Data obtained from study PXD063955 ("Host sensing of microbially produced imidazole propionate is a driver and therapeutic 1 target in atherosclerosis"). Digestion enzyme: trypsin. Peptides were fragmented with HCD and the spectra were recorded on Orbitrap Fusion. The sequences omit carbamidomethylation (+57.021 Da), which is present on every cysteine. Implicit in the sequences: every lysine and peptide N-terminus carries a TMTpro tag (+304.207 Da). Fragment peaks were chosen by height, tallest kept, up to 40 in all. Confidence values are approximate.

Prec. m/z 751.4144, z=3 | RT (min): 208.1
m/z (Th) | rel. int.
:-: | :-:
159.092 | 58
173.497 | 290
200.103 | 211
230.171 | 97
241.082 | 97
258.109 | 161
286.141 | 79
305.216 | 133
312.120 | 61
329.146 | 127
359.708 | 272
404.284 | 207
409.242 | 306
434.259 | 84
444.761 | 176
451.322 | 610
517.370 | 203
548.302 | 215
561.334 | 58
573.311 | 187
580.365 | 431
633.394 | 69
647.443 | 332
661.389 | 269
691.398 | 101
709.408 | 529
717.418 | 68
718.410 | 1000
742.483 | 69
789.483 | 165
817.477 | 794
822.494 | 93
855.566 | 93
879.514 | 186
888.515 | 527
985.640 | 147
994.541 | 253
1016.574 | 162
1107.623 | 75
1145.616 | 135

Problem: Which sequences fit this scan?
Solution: ENLGVAQEIDGLEEK, probability 0.99

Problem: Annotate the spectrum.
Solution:
ion	m/z
int AQ	200.103
int QE	258.109
int IDG	286.141
cleaved tag	305.216
int AQE	329.146
b1	434.259
y1	451.322
b2	548.302
y2	580.365
a3	633.394
b3	661.389
y3-18	691.398
y3	709.408
b4	718.410
a5	789.483
b5	817.477
y4	822.494
y5	879.514
b6	888.515
y6	994.541
b7	1016.574
y7	1107.623
b8	1145.616